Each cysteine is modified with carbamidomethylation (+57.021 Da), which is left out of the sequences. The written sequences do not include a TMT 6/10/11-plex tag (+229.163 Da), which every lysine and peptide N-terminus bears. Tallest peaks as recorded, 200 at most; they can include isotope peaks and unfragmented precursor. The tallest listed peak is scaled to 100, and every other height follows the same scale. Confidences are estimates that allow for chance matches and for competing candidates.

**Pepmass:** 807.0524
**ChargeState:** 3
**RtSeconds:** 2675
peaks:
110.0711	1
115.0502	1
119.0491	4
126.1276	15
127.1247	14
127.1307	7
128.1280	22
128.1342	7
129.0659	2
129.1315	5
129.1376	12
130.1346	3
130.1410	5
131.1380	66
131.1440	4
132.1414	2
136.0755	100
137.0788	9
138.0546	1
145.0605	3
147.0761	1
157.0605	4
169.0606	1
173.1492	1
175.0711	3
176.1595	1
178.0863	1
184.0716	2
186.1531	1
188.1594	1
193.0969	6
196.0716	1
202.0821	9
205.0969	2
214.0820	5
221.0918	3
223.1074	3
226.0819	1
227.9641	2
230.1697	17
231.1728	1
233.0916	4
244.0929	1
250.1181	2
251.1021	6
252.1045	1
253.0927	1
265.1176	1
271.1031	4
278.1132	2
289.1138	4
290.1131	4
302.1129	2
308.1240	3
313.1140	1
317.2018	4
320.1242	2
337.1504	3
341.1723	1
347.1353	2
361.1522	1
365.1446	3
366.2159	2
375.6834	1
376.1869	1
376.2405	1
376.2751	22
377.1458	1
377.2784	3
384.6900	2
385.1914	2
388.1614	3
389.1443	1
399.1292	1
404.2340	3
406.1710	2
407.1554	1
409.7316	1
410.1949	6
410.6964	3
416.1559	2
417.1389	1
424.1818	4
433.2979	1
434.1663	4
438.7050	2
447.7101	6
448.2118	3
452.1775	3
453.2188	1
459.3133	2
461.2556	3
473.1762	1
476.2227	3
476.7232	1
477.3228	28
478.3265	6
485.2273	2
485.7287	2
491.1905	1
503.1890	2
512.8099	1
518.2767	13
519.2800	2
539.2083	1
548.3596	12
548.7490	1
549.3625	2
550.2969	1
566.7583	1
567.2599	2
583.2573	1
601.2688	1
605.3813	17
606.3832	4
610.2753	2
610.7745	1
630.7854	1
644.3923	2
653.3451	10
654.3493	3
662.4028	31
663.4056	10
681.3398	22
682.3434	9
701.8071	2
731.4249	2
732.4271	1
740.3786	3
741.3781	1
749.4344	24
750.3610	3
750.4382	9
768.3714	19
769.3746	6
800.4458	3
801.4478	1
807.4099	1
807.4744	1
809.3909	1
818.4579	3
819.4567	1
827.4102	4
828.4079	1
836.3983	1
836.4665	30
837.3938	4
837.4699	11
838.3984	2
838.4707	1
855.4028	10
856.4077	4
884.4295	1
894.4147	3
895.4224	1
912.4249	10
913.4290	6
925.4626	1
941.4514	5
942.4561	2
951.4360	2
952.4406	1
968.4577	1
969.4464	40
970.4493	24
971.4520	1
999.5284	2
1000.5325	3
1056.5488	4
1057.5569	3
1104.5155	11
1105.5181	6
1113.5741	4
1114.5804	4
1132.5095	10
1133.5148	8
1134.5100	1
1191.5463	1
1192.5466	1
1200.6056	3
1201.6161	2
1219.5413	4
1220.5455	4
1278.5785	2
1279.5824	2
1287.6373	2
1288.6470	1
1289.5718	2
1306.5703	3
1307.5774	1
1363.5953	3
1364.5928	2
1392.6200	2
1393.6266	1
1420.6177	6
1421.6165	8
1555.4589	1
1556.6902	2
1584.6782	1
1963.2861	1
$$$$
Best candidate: SSGGYSSGGYSSGGYSSGGATK
Conf.: very high
PTMs: only the fixed ones; Theoretical neutral mass: 2418.1341 Da; Intensity explained: 86%; Measured neutral mass: 2418.135 Da; Specificity: one end was not made by the enzyme; Stretches of unproven order: none
Marked peaks:
int(GG)	115.0502
reporter ion	126.1276
reporter ion	127.1247
reporter ion	127.1307
reporter ion	128.1280
reporter ion	128.1342
int(GA)	129.0659
reporter ion	129.1315
reporter ion	129.1376
reporter ion	130.1346
reporter ion	130.1410
reporter ion	131.1380
reporter ion	131.1440
reporter ion M+1	132.1414
immonium Y	136.0755
immonium Y M+1	137.0788
int(SG)	145.0605
int(SS-CO)	147.0761
int(SS-H2O)	157.0605
int(SS)	175.0711
int(SGG-H2O)	184.0716
int(GY-CO)	193.0969
int(SGG)	202.0821
int(GY)	221.0918
int(YS-CO)	223.1074
intact tag	230.1697
intact tag M+1	231.1728
int(YS-H2O)	233.0916
int(YS)	251.1021
int(YS) M+1	252.1045
int(GGY)	278.1132
int(SSGG)	289.1138
int(GYS-H2O)	290.1131
int(GYS)	308.1240
b_1	317.2018
int(SGGY)	365.1446
y_6-H2O^2	366.2159
a_2	376.2405
y_1	376.2751
y_1 M+1	377.2784
b_2	404.2340
y_7-H2O^2	409.7316
y_2-H2O	459.3133
b_3	461.2556
y_2	477.3228
y_2 M+1	478.3265
b_4	518.2767
b_4 M+1	519.2800
y_3	548.3596
y_3 M+1	549.3625
y_4	605.3813
y_4 M+1	606.3832
y_5-H2O	644.3923
a_5	653.3451
a_5 M+1	654.3493
y_5	662.4028
y_5 M+1	663.4056
b_5	681.3398
b_5 M+1	682.3434
y_6-H2O	731.4249
y_6-H2O M+1	732.4271
a_6	740.3786
a_6 M+1	741.3781
y_6	749.4344
b_6-H2O	750.3610
y_6 M+1	750.4382
b_6	768.3714
b_6 M+1	769.3746
y_7-H2O	818.4579
y_7-H2O M+1	819.4567
a_7	827.4102
a_7 M+1	828.4079
y_7	836.4665
b_7-H2O	837.3938
y_7 M+1	837.4699
b_7-H2O M+1	838.3984
y_7 M+2	838.4707
b_7	855.4028
b_7 M+1	856.4077
a_8	884.4295
b_8-H2O	894.4147
b_8-H2O M+1	895.4224
b_8	912.4249
b_8 M+1	913.4290
a_9	941.4514
a_9 M+1	942.4561
y_18^2	951.4360
b_9	969.4464
b_9 M+1	970.4493
b_9 M+2	971.4520
y_8	999.5284
y_9	1056.5488
y_9 M+1	1057.5569
a_10	1104.5155
a_10 M+1	1105.5181
y_10	1113.5741
y_10 M+1	1114.5804
b_10	1132.5095
b_10 M+1	1133.5148
b_10 M+2	1134.5100
a_11	1191.5463
a_11 M+1	1192.5466
y_11	1200.6056
y_11 M+1	1201.6161
b_11	1219.5413
b_11 M+1	1220.5455
a_12	1278.5785
a_12 M+1	1279.5824
y_12	1287.6373
y_12 M+1	1288.6470
b_12	1306.5703
b_12 M+1	1307.5774
b_13	1363.5953
b_13 M+1	1364.5928
a_14	1392.6200
a_14 M+1	1393.6266
b_14	1420.6177
b_14 M+1	1421.6165

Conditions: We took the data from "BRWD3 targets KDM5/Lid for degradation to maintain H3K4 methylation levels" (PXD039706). Sample species: Drosophila melanogaster. Conditions of this sample: material: embryos; time: 18-24 h after egg laying; extract: anti-HA immunoprecipitation; mixed conditions: BRWD3-HA IP and Oregon-R control IP, 3 replicates each. Cleaved with trypsin. Note that the data were acquired on Orbitrap Fusion with HCD fragmentation.